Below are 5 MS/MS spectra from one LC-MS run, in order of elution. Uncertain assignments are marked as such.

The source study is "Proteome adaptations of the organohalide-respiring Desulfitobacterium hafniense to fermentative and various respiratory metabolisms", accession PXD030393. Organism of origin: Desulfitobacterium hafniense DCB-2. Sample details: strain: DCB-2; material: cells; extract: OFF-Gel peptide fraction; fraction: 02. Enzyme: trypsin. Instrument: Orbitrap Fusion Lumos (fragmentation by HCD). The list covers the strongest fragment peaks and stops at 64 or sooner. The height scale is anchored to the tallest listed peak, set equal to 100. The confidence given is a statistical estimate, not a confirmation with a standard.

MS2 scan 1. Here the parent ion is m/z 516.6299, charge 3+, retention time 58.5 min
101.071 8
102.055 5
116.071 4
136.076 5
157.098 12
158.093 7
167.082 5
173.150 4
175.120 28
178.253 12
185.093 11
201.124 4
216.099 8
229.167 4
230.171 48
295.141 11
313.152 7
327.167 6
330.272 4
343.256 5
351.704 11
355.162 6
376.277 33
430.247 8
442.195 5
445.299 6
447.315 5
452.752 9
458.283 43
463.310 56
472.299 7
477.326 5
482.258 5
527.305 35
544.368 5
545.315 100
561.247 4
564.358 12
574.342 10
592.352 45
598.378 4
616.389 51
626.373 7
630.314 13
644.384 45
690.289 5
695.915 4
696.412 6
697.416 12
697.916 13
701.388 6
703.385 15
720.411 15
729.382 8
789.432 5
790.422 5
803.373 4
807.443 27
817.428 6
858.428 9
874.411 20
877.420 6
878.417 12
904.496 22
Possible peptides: unassigned

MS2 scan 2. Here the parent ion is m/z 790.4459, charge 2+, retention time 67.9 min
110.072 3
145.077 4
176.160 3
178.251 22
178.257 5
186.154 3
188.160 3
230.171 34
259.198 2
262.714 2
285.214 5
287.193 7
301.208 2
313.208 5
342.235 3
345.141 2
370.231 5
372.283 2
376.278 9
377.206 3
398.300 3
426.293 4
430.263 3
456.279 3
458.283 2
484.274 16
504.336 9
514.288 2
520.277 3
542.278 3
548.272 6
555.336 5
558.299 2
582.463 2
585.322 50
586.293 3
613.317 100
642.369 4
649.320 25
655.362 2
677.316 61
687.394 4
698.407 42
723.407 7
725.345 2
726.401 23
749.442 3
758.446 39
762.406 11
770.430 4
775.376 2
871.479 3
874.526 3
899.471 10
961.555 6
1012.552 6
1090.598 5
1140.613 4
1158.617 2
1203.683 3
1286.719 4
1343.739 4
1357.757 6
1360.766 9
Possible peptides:
1) (+229.16)-M(+15.99)LESQEIQK(+229.16) - moderate
Matched peaks: 230.171 tag ion | 376.278 y1 | 377.206 b1 | 426.293 b2-CH4SO | 504.336 y2 | 555.336 b3-CH4SO | 642.369 b4-CH4SO | 758.446 p-CH4SO++ | 770.430 b5-CH4SO | 874.526 y5 | 899.471 b6-CH4SO | 961.555 y6 | 1012.552 b7-CH4SO | 1090.598 y7 | 1140.613 b8-CH4SO | 1203.683 y8

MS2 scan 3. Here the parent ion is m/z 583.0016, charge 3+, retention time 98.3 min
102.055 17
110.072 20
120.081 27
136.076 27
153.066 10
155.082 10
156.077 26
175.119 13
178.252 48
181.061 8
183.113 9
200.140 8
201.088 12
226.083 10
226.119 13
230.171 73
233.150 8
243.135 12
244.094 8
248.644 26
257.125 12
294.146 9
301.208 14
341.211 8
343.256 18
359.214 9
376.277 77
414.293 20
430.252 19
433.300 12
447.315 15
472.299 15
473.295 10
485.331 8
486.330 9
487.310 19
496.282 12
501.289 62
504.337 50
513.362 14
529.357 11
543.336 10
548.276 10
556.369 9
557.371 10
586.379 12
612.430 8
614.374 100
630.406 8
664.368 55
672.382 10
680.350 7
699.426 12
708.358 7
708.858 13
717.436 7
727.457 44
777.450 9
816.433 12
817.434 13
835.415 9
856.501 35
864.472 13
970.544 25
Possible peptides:
1) (+229.16)-AEALLENLC(+57.02)QK(+229.16) - very high
Elemental formula: C70[13C]8H133N17[15N]2O23S; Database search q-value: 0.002; Species: Desulfitobacterium hafniense; Order not fixed by the main ion series: none
Matched peaks: 102.055 imm E | 201.088 internal EA | 226.083 internal EN-H2O | 230.171 tag ion | 243.135 internal LE | 244.094 internal EN | 301.208 b1 | 376.277 y1 | 430.252 b2 | 473.295 a3 | 487.310 y2-NH3 | 501.289 b3 | 504.337 y2 | 586.379 a4 | 614.374 b4 | 664.368 y3 | 727.457 b5 | 777.450 y4 | 856.501 b6 | 970.544 b7

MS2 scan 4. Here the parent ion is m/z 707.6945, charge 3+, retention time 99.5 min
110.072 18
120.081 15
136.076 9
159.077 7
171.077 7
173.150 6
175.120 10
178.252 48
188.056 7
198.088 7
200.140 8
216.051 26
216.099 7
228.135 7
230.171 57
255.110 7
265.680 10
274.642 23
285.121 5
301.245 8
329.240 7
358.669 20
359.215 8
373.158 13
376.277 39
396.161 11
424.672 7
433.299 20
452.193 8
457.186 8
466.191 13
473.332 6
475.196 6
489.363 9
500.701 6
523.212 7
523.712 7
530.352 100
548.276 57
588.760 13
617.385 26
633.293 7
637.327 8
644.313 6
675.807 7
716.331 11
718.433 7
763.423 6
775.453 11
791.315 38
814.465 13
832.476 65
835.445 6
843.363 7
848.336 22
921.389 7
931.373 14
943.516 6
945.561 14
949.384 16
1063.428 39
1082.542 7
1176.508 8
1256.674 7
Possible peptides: no confident match

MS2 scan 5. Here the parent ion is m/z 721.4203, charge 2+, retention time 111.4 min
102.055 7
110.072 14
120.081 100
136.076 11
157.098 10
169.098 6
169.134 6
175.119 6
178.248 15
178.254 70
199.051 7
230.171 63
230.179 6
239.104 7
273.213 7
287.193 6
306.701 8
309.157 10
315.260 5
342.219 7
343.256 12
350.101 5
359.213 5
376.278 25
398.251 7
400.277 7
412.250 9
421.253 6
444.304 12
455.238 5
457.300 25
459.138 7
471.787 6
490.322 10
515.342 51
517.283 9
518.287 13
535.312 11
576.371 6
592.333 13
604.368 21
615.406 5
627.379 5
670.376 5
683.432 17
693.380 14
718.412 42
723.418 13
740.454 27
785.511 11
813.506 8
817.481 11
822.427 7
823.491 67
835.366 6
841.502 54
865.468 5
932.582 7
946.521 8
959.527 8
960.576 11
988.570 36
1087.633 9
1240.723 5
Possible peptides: unassigned